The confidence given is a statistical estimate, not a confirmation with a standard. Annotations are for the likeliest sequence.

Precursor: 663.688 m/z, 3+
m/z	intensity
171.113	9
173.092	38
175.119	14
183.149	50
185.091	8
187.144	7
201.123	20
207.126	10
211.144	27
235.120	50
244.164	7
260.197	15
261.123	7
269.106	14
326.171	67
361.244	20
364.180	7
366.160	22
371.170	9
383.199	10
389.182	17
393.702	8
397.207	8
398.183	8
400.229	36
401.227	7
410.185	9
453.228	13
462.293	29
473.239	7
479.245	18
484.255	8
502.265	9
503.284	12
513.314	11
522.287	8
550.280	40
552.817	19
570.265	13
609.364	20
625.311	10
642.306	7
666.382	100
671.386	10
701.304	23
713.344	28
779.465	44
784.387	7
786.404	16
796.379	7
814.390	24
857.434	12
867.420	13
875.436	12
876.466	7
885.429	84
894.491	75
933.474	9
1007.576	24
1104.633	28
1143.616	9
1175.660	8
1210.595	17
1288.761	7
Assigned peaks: 666.382 is y6, 885.429 is b8, 894.491 is y8, 326.171 is internal-PLD, 183.149 is internal-PL-CO, 235.120 is internal-PH, 779.465 is y7, 550.280 is internal-PHMLA, 173.092 is b2, 462.293 is y4, 1104.633 is y10, 211.144 is internal-PL, 814.390 is b7, 1007.576 is y9, 701.304 is b6, 366.160 is internal-PHM, 361.244 is y3, 609.364 is y5, 552.817 is y10++, 479.245 is internal-PHML, 1210.595 is b11, 260.197 is y2, 269.106 is internal-HM, 453.228 is internal-HMLA, 867.420 is b8-H2O, 570.265 is b5, 857.434 is a8, 207.126 is internal-PH-CO, 171.113 is internal-LG, 398.183 is internal-YPH, 397.207 is internal-APLD, 1175.660 is y11, 796.379 is b7-H2O, 1288.761 is y12, 261.123 is internal-YP
First choice: TAYPHMLAPLDLGFTTLK
Reliability: firm, 99%
Elemental formula: C93H145N21O25S
Protein: 2,4-dienoyl-CoA reductase (fadH, Q5LMH7)
Location: 2-19
Taxon: Ruegeria pomeroyi
Measured neutral mass: 1988.042 Da
Residues whose order the peaks leave open: T1-A2, Y3-H5, L17-K18

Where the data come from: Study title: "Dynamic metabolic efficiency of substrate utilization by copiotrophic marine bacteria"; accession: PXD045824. The study's record names Alteromonas macleodii and Ruegeria pomeroyi DSS-3. The protease used was trypsin. Measured on Orbitrap Fusion.